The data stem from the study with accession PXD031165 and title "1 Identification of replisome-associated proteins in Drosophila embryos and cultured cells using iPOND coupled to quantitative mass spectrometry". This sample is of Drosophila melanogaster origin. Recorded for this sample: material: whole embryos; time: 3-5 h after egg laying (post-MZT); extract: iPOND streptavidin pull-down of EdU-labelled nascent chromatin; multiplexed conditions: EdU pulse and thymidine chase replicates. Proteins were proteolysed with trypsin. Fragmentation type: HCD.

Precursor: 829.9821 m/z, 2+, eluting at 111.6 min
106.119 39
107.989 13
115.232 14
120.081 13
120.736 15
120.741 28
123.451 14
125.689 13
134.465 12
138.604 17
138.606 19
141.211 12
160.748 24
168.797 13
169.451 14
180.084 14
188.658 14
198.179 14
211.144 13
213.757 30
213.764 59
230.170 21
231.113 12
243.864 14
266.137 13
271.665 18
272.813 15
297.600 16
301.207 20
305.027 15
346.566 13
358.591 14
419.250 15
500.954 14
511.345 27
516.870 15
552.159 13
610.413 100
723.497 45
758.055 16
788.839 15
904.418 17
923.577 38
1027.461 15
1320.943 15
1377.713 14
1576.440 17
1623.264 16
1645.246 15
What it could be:
  (+229.16)-APLVLAELLFTEN [about even]
Peak assignments: b4 610.413, b5 723.497, b7 923.577, b3 511.345, tag ion 230.170, b1 301.207, imm F 120.081